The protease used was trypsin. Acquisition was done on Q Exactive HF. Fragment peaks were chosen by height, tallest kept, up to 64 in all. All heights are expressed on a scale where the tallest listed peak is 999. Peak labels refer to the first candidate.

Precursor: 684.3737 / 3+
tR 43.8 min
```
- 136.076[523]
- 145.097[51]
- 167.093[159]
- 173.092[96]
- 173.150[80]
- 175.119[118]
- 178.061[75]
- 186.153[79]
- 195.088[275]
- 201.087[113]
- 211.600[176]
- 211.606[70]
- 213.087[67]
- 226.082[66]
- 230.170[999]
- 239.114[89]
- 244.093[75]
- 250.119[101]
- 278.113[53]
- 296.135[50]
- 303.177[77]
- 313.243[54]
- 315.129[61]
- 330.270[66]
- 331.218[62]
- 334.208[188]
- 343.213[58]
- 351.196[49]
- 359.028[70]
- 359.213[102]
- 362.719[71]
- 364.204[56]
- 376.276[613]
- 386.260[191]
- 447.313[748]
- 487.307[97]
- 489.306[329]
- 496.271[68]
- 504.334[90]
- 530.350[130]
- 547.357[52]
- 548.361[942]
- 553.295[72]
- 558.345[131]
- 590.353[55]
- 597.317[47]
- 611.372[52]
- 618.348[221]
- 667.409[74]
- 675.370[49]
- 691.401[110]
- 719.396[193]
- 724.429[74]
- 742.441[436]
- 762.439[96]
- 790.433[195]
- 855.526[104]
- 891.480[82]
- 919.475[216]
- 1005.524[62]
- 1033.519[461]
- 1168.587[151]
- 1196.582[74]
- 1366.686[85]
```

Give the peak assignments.
  136.076 imm Y
  145.097 TA-CO internal
  167.093 GH-CO internal
  173.092 TA internal
  195.088 GH internal
  201.087 AE internal
  226.082 EN-H2O internal
  230.170 cleaved tag
  239.114 HT internal
  244.093 EN internal
  250.119 NY-CO internal
  278.113 NY internal
  296.135 GHT internal
  315.129 AEN internal
  334.208 y4-H2O^2+
  343.213 y4^2+
  351.196 b4-H2O^2+
  362.719 y5-H2O^2+
  376.276 y1
  447.313 y2
  487.307 K[TMT6plex]E internal
  489.306 b2
  530.350 y3-H2O
  548.361 y3
  590.353 a3
  618.348 b3
  667.409 y4-H2O
  691.401 a4
  719.396 b4
  724.429 y5-H2O
  742.441 y5
  762.439 a5
  790.433 b5
  855.526 y6
  891.480 a6
  919.475 b6
  1005.524 a7
  1033.519 b7
  1168.587 a8
  1196.582 b8
  1366.686 b10

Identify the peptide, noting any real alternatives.
MK[TMT6plex]ETAENYLGHTAK[TMT6plex] [99%]

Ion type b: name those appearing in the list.
b2, b3, b4, b5, b6, b7, b8 and b10.

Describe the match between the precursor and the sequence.
The expected m/z is 684.3714, making the error +3.4 ppm.

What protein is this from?
Stress-70 protein, mitochondrial (Hspa9, P38647), residues 174 to 187.

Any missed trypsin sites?
Count: 1. Location: after K2.